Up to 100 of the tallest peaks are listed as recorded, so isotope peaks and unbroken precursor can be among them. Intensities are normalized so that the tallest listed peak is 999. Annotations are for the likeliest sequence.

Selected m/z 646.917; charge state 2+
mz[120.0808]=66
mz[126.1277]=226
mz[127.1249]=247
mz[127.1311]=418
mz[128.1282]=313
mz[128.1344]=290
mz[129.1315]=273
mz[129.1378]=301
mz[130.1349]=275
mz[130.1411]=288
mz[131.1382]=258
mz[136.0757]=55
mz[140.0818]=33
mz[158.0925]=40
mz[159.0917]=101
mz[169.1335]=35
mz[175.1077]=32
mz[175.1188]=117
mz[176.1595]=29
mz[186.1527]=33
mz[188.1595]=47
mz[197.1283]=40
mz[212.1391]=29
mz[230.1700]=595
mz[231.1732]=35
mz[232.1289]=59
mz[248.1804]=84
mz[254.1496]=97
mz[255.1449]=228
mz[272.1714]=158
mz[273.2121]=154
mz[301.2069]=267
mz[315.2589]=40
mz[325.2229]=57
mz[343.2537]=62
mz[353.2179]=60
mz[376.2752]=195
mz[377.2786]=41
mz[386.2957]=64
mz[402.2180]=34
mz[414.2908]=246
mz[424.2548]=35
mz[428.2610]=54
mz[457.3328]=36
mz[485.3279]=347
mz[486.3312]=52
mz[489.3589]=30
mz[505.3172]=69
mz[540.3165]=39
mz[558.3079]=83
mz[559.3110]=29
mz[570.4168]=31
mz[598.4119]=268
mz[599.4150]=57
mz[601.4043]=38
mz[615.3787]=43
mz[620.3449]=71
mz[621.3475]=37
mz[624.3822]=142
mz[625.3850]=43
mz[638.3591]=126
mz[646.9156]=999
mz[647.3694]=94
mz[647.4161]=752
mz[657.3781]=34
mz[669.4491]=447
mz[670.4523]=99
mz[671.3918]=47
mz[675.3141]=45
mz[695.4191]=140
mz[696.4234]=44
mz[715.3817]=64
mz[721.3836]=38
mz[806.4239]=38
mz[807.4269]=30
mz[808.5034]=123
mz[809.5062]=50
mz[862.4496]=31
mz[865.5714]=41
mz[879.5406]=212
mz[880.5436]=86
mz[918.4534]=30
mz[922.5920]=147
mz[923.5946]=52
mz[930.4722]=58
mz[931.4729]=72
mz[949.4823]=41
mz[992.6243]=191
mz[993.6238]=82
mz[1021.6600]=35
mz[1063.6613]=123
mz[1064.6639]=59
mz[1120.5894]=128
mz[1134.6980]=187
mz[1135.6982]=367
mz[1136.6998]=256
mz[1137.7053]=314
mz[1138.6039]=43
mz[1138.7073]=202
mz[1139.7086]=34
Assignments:
- 175.1188: y1 +R
- 272.1714: y2 +P
- 428.2610: y4 +GV
- 624.3822: y6 +PV
- 695.4191: y7 +A
- 808.5034: y8 +I
- 879.5406: y9 +A
- 992.6243: y10 +L
- 301.2069: b1 +(tmt)-A
- 414.2908: b2 +L
- 485.3279: b3 +A
- 598.4119: b4 +I
- 669.4491: b5 +A
- 865.5714: b7 +PV
- 922.5920: b8 +G
- 1021.6600: b9 +V
- 158.0925: y1-NH3
- 255.1449: y2-NH3
- 273.2121: a1
- 386.2957: a2
- 457.3328: a3
- 570.4168: a4
- 646.9156: p++
- 169.1335: int. PV-CO
- 197.1283: int. PV
- 254.1496: int. PVG
- 353.2179: int. AIAP
- 230.1700: intact tag
- 126.1277: reporter ion
- 127.1249: reporter ion
- 127.1311: reporter ion
- 128.1282: reporter ion
- 128.1344: reporter ion
- 129.1315: reporter ion
- 129.1378: reporter ion
- 130.1349: reporter ion
- 130.1411: reporter ion
- 131.1382: reporter ion
- 231.1732: intact tag 13C
- 486.3312: b3 13C
- 599.4150: b4 13C
- 625.3850: y6 13C
- 647.4161: p++ 13C
- 670.4523: b5 13C
- 696.4234: y7 13C
- 809.5062: y8 13C
- 880.5436: y9 13C
- 923.5946: b8 13C
- 993.6238: y10 13C
Putative peptide: (tmt)-ALAIAPVGVPR, confident, 99%
Modifications: a TMT 6/10/11-plex tag on the N-terminus | Calculated mass: 1291.8179 Da | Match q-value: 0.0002 | Measured neutral mass: 1291.819 Da

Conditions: This sample is of Drosophila melanogaster origin. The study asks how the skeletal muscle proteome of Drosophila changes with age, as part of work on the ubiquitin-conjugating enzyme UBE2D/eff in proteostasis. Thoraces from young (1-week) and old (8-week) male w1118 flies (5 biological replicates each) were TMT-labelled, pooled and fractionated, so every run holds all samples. The sample: run type: fraction series; strain: w1118; material: thorax (skeletal muscle), male; mixed conditions: age 1 week and 8 weeks; fraction: 8. Peptides were produced with trypsin as the protease. Measured on Orbitrap Fusion (HCD).